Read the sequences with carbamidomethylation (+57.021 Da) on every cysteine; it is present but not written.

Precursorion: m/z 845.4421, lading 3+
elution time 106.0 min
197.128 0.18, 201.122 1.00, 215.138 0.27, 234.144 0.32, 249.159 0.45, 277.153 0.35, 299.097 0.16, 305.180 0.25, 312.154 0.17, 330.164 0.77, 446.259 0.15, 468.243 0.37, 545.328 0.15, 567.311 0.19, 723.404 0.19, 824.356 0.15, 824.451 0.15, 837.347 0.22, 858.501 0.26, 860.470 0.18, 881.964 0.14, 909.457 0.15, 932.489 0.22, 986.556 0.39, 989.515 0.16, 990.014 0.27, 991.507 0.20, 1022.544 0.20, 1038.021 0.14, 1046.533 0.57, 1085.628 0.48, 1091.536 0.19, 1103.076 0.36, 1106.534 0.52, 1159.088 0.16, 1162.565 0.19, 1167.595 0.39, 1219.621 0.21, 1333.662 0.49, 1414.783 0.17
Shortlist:
1. TVEINNTDAEGRLVLADGVVYASK (prob. 99%)
PTMs: none | Chemical formula: C109H180N30O39 | Calculated mass: 2533.3024 Da | Share of listed intensity explained: 53% | Bonds covered: 14 of 23 | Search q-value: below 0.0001 | Taxon: Sparus aurata
Labelled peaks:
  201.122 b2
  234.144 y2
  305.180 y3
  312.154 b3-H2O
  330.164 b3
  468.243 y4
  567.311 y5
  723.404 y7
  824.451 y16 2+
  881.964 y17 2+
  909.457 y9
  932.489 y18 2+
  989.515 y19 2+
  990.014 y19 2+ isotope
  1022.544 y10
  1038.021 y20-NH3 2+
  1046.533 y20 2+
  1103.076 y21 2+
  1159.088 y22-NH3 2+
  1167.595 y22 2+

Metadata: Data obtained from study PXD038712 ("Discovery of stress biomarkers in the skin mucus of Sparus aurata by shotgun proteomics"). The sample was obtained from Sparus aurata. Sample details: material: skin mucus; treatment: hypoxia. The digest was prepared with trypsin. For these measurements the instrument was Q Exactive.